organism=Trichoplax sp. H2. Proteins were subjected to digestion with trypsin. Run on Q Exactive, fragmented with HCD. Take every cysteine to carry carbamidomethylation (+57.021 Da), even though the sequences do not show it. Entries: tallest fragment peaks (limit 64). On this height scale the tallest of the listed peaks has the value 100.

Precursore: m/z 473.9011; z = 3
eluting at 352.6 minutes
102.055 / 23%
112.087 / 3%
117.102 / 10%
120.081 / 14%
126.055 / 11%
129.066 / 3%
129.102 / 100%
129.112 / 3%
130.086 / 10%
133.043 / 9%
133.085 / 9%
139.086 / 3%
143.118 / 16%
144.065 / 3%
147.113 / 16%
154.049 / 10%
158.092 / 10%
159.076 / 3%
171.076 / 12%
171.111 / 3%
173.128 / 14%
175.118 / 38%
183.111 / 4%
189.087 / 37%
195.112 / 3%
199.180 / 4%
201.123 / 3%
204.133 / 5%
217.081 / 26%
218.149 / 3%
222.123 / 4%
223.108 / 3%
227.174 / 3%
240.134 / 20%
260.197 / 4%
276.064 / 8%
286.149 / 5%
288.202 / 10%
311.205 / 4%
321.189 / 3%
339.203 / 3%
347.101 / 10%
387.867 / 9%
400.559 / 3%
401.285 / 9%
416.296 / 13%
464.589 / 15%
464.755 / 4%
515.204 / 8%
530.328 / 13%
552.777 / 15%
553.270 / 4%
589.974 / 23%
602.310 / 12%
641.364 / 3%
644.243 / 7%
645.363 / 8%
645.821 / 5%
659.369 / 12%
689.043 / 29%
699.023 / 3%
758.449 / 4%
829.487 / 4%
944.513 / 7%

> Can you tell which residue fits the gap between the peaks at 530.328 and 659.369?
It works out to 129.041, which fits glutamate (E) (residue mass 129.043).

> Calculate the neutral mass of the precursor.
Subtract 1.00728 from the m/z and multiply the result by 3: 1418.681 Da.

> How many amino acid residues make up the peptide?
It contains 11 residues.

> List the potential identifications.
ESCREVEELIR - high

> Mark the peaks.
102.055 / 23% a1
112.087 / 3% imm. R-NH3
117.102 / 10% n/a
120.081 / 14% n/a
126.055 / 11% n/a
129.066 / 3% n/a
129.102 / 100% n/a
129.112 / 3% imm. R
130.086 / 10% n/a
133.043 / 9% imm. C(cam)
133.085 / 9% n/a
139.086 / 3% n/a
143.118 / 16% n/a
144.065 / 3% n/a
147.113 / 16% n/a
154.049 / 10% n/a
158.092 / 10% y1-NH3
159.076 / 3% n/a
171.076 / 12% n/a
171.111 / 3% n/a
173.128 / 14% n/a
175.118 / 38% y1
183.111 / 4% n/a
189.087 / 37% a2
195.112 / 3% n/a
199.180 / 4% n/a
201.123 / 3% n/a
204.133 / 5% n/a
217.081 / 26% b2
218.149 / 3% n/a
222.123 / 4% n/a
223.108 / 3% n/a
227.174 / 3% n/a
240.134 / 20% n/a
260.197 / 4% n/a
276.064 / 8% n/a
286.149 / 5% n/a
288.202 / 10% y2
311.205 / 4% n/a
321.189 / 3% n/a
339.203 / 3% n/a
347.101 / 10% n/a
387.867 / 9% n/a
400.559 / 3% n/a
401.285 / 9% y3
416.296 / 13% n/a
464.589 / 15% n/a
464.755 / 4% n/a
515.204 / 8% b4-H2O
530.328 / 13% y4
552.777 / 15% n/a
553.270 / 4% n/a
589.974 / 23% n/a
602.310 / 12% y9++
641.364 / 3% y5-H2O
644.243 / 7% b5-H2O
645.363 / 8% n/a
645.821 / 5% y10++
659.369 / 12% y5
689.043 / 29% n/a
699.023 / 3% n/a
758.449 / 4% n/a
829.487 / 4% n/a
944.513 / 7% n/a